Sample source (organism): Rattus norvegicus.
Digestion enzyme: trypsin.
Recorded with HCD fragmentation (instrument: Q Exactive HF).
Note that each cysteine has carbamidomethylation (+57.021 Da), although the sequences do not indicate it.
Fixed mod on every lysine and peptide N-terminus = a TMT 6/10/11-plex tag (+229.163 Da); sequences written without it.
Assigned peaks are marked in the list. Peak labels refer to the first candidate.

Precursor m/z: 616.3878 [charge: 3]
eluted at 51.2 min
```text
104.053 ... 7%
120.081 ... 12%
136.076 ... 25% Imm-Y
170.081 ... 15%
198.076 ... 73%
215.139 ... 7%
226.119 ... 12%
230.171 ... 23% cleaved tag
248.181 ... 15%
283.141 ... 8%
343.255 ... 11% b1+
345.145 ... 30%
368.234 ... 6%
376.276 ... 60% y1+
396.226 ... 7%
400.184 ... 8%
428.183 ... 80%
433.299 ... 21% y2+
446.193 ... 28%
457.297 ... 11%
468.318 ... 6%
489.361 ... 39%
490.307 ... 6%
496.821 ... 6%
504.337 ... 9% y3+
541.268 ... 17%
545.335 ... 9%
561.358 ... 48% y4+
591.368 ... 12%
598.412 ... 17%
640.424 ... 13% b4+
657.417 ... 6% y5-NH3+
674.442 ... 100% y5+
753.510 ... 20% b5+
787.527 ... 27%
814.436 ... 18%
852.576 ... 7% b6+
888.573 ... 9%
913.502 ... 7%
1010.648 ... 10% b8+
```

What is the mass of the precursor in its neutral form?
It comes to 1846.142 Da, via (m/z − 1.00728) × 3.

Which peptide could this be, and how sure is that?
IPVTIVTGYLGAGK (confidence 99%)

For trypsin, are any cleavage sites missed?
The peptide contains none.

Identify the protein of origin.
Zinc-regulated GTPase metalloprotein activator 1 (Zng1, Q99MB4), residues 41 to 54; number of other genes with the same peptide: 1.